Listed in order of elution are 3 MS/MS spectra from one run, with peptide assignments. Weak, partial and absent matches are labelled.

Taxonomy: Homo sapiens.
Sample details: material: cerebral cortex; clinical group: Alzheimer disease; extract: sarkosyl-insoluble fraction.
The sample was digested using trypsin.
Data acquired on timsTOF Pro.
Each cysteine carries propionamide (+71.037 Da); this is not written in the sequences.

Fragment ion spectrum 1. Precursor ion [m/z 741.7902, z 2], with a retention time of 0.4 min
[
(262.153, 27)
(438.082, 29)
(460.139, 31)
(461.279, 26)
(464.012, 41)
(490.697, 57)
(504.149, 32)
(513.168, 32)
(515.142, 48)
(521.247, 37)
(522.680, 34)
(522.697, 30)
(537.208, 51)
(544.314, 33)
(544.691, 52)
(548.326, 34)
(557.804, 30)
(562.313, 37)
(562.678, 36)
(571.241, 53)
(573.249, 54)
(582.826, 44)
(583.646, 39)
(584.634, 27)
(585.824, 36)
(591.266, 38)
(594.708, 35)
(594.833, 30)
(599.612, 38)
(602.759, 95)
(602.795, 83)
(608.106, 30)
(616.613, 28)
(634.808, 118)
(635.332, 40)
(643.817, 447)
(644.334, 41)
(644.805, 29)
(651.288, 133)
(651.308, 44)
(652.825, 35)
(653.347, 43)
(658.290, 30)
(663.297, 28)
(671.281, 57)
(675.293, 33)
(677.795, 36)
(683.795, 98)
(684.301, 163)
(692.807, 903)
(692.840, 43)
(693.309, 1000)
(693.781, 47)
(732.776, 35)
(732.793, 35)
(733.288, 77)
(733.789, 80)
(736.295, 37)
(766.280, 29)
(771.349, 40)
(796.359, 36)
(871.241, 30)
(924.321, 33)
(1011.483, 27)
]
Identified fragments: no ion series assigned
Possible peptides: no reliable match

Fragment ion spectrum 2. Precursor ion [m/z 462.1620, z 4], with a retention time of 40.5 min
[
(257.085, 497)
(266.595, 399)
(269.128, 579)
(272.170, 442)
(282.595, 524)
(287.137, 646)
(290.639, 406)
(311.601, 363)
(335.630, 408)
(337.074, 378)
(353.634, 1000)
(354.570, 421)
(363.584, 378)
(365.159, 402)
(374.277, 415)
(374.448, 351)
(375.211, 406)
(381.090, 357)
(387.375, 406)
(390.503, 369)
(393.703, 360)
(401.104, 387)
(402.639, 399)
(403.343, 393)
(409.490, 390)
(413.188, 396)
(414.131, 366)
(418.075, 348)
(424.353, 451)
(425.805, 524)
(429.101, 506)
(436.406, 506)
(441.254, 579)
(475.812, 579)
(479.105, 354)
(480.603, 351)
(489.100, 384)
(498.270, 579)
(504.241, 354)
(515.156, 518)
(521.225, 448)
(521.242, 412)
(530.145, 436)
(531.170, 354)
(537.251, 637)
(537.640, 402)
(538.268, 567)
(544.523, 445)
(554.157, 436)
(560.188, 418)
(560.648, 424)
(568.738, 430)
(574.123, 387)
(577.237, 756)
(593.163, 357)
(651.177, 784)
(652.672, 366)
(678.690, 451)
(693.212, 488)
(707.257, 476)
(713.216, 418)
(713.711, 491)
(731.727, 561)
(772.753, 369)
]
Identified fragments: no ion series assigned
Possible peptides: unidentified

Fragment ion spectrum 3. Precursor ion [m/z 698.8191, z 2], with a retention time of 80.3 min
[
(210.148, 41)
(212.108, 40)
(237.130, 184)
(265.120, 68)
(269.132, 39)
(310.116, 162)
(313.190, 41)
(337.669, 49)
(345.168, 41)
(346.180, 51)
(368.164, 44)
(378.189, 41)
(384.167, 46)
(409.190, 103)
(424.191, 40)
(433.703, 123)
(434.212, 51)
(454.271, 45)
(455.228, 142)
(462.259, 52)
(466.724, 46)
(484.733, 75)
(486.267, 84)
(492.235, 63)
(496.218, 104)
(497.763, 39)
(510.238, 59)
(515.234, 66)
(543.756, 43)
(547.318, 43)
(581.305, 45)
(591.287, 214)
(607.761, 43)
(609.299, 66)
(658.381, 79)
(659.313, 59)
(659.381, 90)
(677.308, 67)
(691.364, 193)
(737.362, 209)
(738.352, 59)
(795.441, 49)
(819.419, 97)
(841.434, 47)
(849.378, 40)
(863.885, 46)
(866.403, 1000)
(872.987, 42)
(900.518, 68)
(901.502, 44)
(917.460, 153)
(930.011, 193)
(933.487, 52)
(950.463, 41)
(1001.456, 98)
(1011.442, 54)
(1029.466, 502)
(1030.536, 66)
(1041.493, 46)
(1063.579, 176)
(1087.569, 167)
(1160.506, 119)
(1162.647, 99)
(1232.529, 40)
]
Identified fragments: no ion series assigned
Possible peptides: no reliable match